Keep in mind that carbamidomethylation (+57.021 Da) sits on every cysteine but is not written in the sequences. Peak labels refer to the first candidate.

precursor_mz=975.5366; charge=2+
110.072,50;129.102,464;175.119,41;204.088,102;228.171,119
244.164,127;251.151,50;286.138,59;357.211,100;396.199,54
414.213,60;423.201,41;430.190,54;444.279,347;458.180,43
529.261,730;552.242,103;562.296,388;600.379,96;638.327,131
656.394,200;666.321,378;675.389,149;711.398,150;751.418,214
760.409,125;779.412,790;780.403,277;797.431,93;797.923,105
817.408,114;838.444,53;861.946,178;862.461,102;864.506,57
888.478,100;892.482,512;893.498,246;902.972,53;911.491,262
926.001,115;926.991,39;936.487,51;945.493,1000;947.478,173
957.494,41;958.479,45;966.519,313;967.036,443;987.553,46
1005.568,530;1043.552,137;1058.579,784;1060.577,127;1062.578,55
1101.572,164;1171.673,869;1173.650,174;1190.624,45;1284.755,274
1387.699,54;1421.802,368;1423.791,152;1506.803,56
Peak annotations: y8 at 945.493 | y10 at 1171.673 | b7 at 779.412 | y9 at 1058.579 | b5 at 529.261 | b9 at 1005.568 | b8 at 892.482 | y1-H2O at 129.102 | parent-NH3 2+ at 967.036 | b6 at 666.321 | y12 at 1421.802 | y4 at 444.279 | parent-H2O 2+ at 966.519 | y11 at 1284.755 | y15 2+ at 861.946 | y12 2+ at 711.398 | a6 at 638.327 | y6 at 760.409 | b2 at 228.171 | y16 2+ at 926.001 | b3 at 357.211 | y7 at 888.478 | y5 at 600.379 | y14 2+ at 797.431 | b13 at 1506.803 | b10 at 1062.578 | int KEGD at 430.190 | int HI at 251.151 | Imm-H at 110.072 | b9-H2O at 987.553 | int GDHI at 423.201
Best match: VKEGDHIIIGQCRPLSK (70%) or VKEGDHLIIGQCRPLSK (25%)
Observed mass: 1949.059 Da

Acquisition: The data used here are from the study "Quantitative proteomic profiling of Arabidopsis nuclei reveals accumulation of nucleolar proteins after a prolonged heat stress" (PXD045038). Species sampled: Arabidopsis thaliana. Sample details: strain: Col-0; material: seedling nuclei; time: 15-day-old seedlings; medium: MS medium with 1% sucrose; extract: nuclear protein extract. Proteolytic enzyme: trypsin. MS/MS acquired on Q Exactive Plus.